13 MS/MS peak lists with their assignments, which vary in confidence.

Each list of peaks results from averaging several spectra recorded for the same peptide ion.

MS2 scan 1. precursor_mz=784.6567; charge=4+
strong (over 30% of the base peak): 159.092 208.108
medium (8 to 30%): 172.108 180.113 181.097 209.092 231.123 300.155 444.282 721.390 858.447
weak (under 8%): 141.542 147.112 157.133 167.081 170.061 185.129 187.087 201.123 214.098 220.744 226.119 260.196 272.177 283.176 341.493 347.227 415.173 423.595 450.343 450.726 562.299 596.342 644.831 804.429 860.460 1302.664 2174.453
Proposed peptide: QPPGKALEWLADIWWDDKKHYNPSLK
Posterior probability: 0.90
Monoisotopic mass: 3134.5978 Da
Matched intensity: 72%
Peak annotations: [(147.112, "y1+"), (260.196, "y2+"), (347.227, "y3+"), (444.282, "y4+"), (721.390, "y6+"), (858.447, "y7+"), (226.119, "b2+"), (596.342, "b11++"), (208.108, "b2-H2O+"), (209.092, "b2-NH3+"), (562.299, "b6-NH3+"), (804.429, "b8-NH3+"), (644.831, "b12-H2O++"), (157.133, "AL-CO internal"), (185.129, "AL internal"), (201.123, "SL internal"), (283.176, "PGK internal"), (300.155, "LAD internal"), (415.173, "HYN internal"), (159.092, "Imm-W")]

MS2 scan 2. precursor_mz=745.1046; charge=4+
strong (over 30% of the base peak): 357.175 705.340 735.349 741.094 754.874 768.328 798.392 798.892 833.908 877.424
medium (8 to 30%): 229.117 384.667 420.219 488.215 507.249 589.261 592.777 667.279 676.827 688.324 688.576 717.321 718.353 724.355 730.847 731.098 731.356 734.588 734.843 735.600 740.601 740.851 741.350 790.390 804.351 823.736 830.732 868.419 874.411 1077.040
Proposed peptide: DIQMTQSPSTLSASVGDRVTITC(cam)SASSR with a sodium ion in place of a proton (+21.982 Da); the site is not settled
Posterior probability: 0.90
Peak annotations: [(420.219, "y4+"), (507.249, "y5+"), (667.279, "y6+"), (768.328, "y7+"), (384.667, "y7++"), (676.827, "y12++"), (705.340, "y13++"), (754.874, "y14++"), (798.392, "y15++"), (833.908, "y16++"), (877.424, "y17++"), (868.419, "y17-H2O++"), (740.601, "precursor-H2O++++"), (740.851, "precursor-NH3++++"), (741.094, "precursor-NH3++++ M+1"), (741.350, "precursor-NH3++++ M+2"), (798.892, "y15++ M+1")]

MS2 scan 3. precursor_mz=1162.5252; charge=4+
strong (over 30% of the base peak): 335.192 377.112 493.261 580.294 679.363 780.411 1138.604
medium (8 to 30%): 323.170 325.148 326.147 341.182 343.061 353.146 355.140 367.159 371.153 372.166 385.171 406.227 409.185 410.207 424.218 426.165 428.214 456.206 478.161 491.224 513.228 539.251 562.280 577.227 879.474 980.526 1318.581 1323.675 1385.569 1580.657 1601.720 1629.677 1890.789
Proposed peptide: VTNM(ox)DPADTATYYC(cam)ARDMIFNFYFDVWGQGTTVTVSSASTK
Posterior probability: 0.75
Close rivals: VTNMDPADTATYYC(cam)ARDM(ox)IFNFYFDVWGQGTTVTVSSASTK (0.05); another sequence or form (0.20)
The fragments leave the site open.
Peak annotations (first sequence): [(335.192, "y3+"), (406.227, "y4+"), (493.261, "y5+"), (580.294, "y6+"), (679.363, "y7+"), (780.411, "y8+"), (879.474, "y9+"), (980.526, "y10+"), (1138.604, "y12+"), (1323.675, "y14+"), (577.227, "b5+"), (562.280, "y6-H2O+"), (513.228, "b5-CH4SO+"), (372.166, "WGQ internal"), (377.112, "NM(ox)D internal"), (385.171, "PADT internal"), (409.185, "FNF internal"), (426.165, "YFD internal"), (456.206, "PADTA internal"), (478.161, "TNM(ox)D internal")]

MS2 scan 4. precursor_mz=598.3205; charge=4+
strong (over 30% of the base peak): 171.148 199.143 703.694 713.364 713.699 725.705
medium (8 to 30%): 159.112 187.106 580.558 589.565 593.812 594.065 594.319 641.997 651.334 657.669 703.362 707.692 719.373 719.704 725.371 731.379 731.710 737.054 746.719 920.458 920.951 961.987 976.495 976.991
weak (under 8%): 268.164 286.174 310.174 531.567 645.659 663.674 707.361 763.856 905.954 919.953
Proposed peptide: VVSVLTVLHQDWLNGKEYK(hex)
Posterior probability: 0.30
Close rivals: VVSVLTVLHQDWLNGK(hex)EYK (0.25); another sequence or form (0.45)
The fragments leave the site open.
Peak annotations (first sequence): [(731.379, "y17+++"), (199.143, "b2+"), (286.174, "b3+"), (268.164, "b3-H2O+"), (171.148, "a2+"), (593.812, "precursor-H2O++++"), (594.065, "precursor-NH3++++"), (594.319, "precursor-NH3++++ M+1"), (731.710, "y17+++ M+1")]

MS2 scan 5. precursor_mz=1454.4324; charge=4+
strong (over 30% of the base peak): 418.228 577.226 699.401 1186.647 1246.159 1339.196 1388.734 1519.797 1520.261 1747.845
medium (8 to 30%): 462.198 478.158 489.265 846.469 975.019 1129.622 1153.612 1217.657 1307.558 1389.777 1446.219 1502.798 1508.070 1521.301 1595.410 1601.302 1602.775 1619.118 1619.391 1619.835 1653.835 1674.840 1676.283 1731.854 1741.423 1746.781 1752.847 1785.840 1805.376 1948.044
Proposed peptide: VTNM(ox)DPADTATYYC(cam)ARDMIFNFYFDVWGQGTTVTVSSASTKGPSVFPLAPSSK
Posterior probability: 0.90
Monoisotopic mass: 5813.7004 Da
Matched intensity: 67%
Peak annotations: [(418.228, "y4+"), (489.265, "y5+"), (699.401, "y7+"), (846.469, "y8+"), (1129.622, "y11+"), (1186.647, "y12+"), (1502.798, "y15+"), (1948.044, "y20+"), (1153.612, "y24++"), (1217.657, "y25++"), (1246.159, "y26++"), (1339.196, "y27++"), (1388.734, "y28++"), (1446.219, "y29++"), (1519.797, "y30++"), (1601.302, "y31++"), (1674.840, "y32++"), (1731.854, "y33++"), (1805.376, "y34++"), (462.198, "b4+"), (577.226, "b5+"), (1307.558, "b22++"), (478.158, "TNM(ox)D internal")]

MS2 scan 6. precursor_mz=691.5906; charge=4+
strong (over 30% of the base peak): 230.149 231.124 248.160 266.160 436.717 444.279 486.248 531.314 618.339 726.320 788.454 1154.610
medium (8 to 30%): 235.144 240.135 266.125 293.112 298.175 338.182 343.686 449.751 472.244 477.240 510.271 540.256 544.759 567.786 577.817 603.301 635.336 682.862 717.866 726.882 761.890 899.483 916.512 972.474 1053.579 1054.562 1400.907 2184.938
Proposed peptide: ADYEK(ox)HKVYAC(cam)EVTHQGLSSPVTK
Posterior probability: 0.90
Monoisotopic mass: 2762.3334 Da
Matched intensity: 62%
Peak annotations: [(248.160, "y2+"), (444.279, "y4+"), (531.314, "y5+"), (266.160, "y5++"), (618.339, "y6+"), (788.454, "y8+"), (916.512, "y9+"), (1053.579, "y10+"), (1154.610, "y11+"), (577.817, "y11++"), (230.149, "y2-H2O+"), (899.483, "y9-NH3+"), (449.751, "y9-H2O++"), (682.862, "y13-H2O++"), (266.125, "HQ internal"), (293.112, "YE internal"), (298.175, "PVT internal"), (338.182, "VTH internal")]

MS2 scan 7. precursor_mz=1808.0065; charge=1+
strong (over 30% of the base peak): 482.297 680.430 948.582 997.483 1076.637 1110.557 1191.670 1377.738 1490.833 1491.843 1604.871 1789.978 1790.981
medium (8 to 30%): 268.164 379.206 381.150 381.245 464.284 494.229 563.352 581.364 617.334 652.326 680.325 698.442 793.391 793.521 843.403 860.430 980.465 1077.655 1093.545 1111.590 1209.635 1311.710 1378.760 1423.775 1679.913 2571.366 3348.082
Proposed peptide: VVSVLTVLHQDWLNGK
Posterior probability: 0.99
Monoisotopic mass: 1806.9992 Da
Matched intensity: 72%
Peak annotations: [(617.334, "y5+"), (860.430, "y7+"), (997.483, "y8+"), (1110.557, "y9+"), (1209.635, "y10+"), (1423.775, "y12+"), (698.442, "b7+"), (948.582, "b9+"), (1076.637, "b10+"), (1191.670, "b11+"), (1377.738, "b12+"), (1490.833, "b13+"), (1604.871, "b14+"), (980.465, "y8-NH3+"), (1093.545, "y9-NH3+"), (793.521, "b8-H2O+"), (1789.978, "precursor-H2O+"), (1790.981, "precursor-NH3+"), (379.206, "LHQ internal"), (381.150, "HQD internal"), (494.229, "LHQD internal"), (1077.655, "b10+ M+1"), (1378.760, "b12+ M+1"), (1491.843, "b13+ M+1")]

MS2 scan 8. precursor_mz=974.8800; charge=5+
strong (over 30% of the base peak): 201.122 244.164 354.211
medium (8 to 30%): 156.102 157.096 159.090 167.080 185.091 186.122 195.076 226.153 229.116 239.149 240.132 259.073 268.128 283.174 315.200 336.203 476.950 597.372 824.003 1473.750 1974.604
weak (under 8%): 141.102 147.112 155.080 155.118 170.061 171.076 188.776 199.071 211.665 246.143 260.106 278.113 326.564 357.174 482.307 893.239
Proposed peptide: DIQMTQSPSTLSASVGDRVTITC(cam)SASSRVGYM(ox)HWYQQKPGKAPK
Posterior probability: 0.20
Close rivals: DIQM(ox)TQSPSTLSASVGDRVTITC(cam)SASSRVGYMHWYQQKPGKAPK (0.20); DIQMTQSPSTLSASVGDRVTITC(cam)SASSRVGYMHW(ox)YQQKPGKAPK (0.10); DIQMTQSPSTLSASVGDRVTITC(cam)SASSRVGYMH(ox)WYQQKPGKAPK (0.05); another sequence or form (0.45)
The fragments leave the site open.
Peak annotations (first sequence): [(147.112, "y1+"), (244.164, "y2+"), (315.200, "y3+"), (597.372, "y6+"), (229.116, "b2+"), (357.174, "b3+"), (226.153, "y2-H2O+"), (201.122, "a2+"), (283.174, "KPG internal"), (354.211, "QKP internal"), (159.090, "Imm-W")]

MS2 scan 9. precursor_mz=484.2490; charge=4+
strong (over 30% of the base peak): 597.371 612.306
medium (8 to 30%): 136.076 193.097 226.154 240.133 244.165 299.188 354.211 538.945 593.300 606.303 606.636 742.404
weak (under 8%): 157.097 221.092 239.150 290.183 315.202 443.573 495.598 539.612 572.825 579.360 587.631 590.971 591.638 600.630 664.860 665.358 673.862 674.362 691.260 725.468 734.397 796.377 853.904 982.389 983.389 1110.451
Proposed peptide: VGYMHW(ox)YQQKPGKAPK
Posterior probability: 0.60
Close rivals: VGYM(ox)HWYQQKPGKAPK (0.30); VGYMH(ox)WYQQKPGKAPK (0.05)
The fragments leave the site open.
Peak annotations (first sequence): [(244.165, "y2+"), (315.202, "y3+"), (597.371, "y6+"), (299.188, "y6++"), (725.468, "y7+"), (572.825, "y10++"), (673.862, "y11++"), (538.945, "y13+++"), (593.300, "y14+++"), (612.306, "y15+++"), (157.097, "b2+"), (226.154, "y2-H2O+"), (665.358, "y11-NH3++"), (193.097, "GY-CO internal"), (221.092, "GY internal"), (354.211, "QKP internal"), (136.076, "Imm-Y"), (674.362, "y11++ M+1")]

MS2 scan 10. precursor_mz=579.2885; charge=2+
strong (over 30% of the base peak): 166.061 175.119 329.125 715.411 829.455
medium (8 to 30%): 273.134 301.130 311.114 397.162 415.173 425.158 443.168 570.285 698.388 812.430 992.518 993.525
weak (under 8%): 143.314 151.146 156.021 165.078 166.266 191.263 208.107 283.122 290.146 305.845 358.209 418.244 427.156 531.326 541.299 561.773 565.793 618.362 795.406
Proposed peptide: H(fo)YNPSLKDR
Posterior probability: 0.99
Monoisotopic mass: 1156.5625 Da
Matched intensity: 71%
Peak annotations: [(175.119, "y1+"), (290.146, "y2+"), (418.244, "y3+"), (531.326, "y4+"), (618.362, "y5+"), (715.411, "y6+"), (358.209, "y6++"), (829.455, "y7+"), (992.518, "y8+"), (329.125, "b2+"), (443.168, "b3+"), (698.388, "y6-NH3+"), (812.430, "y7-NH3+"), (311.114, "b2-H2O+"), (425.158, "b3-H2O+"), (301.130, "a2+"), (415.173, "a3+"), (570.285, "precursor-H2O++"), (541.299, "PSLKD internal"), (993.525, "y8+ M+1")]

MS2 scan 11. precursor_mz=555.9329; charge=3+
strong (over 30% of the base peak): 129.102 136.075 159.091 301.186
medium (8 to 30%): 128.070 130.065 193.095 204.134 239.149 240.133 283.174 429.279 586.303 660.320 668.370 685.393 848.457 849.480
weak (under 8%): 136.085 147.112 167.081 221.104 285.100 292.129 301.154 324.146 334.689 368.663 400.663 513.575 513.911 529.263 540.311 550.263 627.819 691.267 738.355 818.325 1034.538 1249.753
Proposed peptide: VGYM(co2)HWYQQKPGK
Posterior probability: 0.99
Monoisotopic mass: 1664.7769 Da
Matched intensity: 69%
Peak annotations: [(147.112, "y1+"), (204.134, "y2+"), (301.186, "y3+"), (429.279, "y4+"), (685.393, "y6+"), (848.457, "y7+"), (1034.538, "y8+"), (586.303, "y9++"), (818.325, "b6+"), (283.174, "y3-H2O+"), (540.311, "y5-NH3+"), (668.370, "y6-NH3+"), (334.689, "y6-NH3++"), (400.663, "b6-H2O++"), (129.102, "a2+"), (292.129, "YQ internal"), (324.146, "HW internal"), (136.075, "Imm-Y"), (159.091, "Imm-W")]

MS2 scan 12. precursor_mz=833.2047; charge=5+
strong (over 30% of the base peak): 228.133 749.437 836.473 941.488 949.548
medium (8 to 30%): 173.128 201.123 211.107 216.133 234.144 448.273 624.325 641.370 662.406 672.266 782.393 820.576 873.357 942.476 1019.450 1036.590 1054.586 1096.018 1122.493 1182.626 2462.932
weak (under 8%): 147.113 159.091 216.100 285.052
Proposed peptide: VQWKVDNALQSGNSQ(deam)ESVTEQDSKDSTYSLSSTLTLSK
Posterior probability: 0.40
Close rivals: VQWKVDNALQSGN(deam)SQESVTEQDSKDSTYSLSSTLTLSK (0.35); VQWKVDNALQ(deam)SGNSQESVTEQDSKDSTYSLSSTLTLSK (0.10); VQWKVDNALQSGNSQESVTEQ(deam)DSKDSTYSLSSTLTLSK (0.05)
The fragments leave the site open.
Peak annotations (first sequence): [(147.113, "y1+"), (234.144, "y2+"), (448.273, "y4+"), (662.406, "y6+"), (749.437, "y7+"), (836.473, "y8+"), (949.548, "y9+"), (1036.590, "y10+"), (1096.018, "y20++"), (228.133, "b2+"), (641.370, "b5+"), (941.488, "b8+"), (1054.586, "b9+"), (1182.626, "b10+"), (216.133, "y2-H2O+"), (211.107, "b2-NH3+"), (173.128, "VT-CO internal"), (201.123, "VT internal"), (216.100, "QS internal"), (159.091, "Imm-W"), (942.476, "b8+ M+1")]

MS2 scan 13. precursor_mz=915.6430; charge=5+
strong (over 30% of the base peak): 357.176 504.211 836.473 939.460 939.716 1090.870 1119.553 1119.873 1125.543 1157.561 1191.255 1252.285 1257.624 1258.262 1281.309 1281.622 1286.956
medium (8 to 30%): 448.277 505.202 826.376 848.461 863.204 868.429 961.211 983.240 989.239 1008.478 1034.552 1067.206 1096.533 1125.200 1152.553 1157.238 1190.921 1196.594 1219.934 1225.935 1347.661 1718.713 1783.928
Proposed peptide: DIQM(ox)TQSPSTLSASVGDRVTITC(cam)SASSRVGYMHWYQQKPGK
Posterior probability: 0.65
Close rivals: DIQMTQSPSTLSASVGDRVTITC(cam)SASSRVGYM(ox)HWYQQKPGK (0.20); another sequence or form (0.15)
The fragments leave the site open.
Peak annotations (first sequence): [(848.461, "y7+"), (1119.553, "y30+++"), (1157.238, "y31+++"), (1190.921, "y32+++"), (1219.934, "y33+++"), (1252.285, "y34+++"), (357.176, "b3+"), (504.211, "b4+"), (505.202, "QM(ox)TQ internal"), (1119.873, "y30+++ M+1"), (1191.255, "y32+++ M+1")]

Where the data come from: The technique used to fragment the peptides was HCD.